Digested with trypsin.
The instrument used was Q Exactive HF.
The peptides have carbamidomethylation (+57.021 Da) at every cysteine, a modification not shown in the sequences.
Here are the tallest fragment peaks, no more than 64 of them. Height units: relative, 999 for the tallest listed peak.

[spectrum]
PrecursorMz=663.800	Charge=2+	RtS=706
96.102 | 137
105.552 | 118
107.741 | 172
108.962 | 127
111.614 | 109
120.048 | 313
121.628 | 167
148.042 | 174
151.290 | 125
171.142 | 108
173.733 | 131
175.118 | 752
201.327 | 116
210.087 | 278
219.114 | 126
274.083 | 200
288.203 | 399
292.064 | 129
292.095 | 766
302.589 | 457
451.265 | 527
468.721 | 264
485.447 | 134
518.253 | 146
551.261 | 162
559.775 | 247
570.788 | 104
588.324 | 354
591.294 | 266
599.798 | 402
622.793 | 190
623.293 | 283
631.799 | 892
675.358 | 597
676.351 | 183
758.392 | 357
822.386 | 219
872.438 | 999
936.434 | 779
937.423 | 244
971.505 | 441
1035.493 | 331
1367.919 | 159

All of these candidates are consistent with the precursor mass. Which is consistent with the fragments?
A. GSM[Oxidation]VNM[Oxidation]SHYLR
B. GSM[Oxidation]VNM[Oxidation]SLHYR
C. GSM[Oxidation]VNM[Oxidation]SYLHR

A
b and y ions that find a matching peak: 11 for A, 9 for B and 9 for C.

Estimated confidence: near certain, 99%
Identified fragments: [(872.438, "y7-CH4SO"), (631.799, "p-CH4SO 2+"), (936.434, "y7"), (292.095, "b3"), (175.118, "y1"), (675.358, "y5"), (451.265, "y3"), (971.505, "y8-CH4SO"), (288.203, "y2"), (758.392, "y6-CH4SO"), (588.324, "y4"), (1035.493, "y8"), (468.721, "y7 2+"), (822.386, "y6"), (274.083, "b3-H2O"), (518.253, "y8 2+")]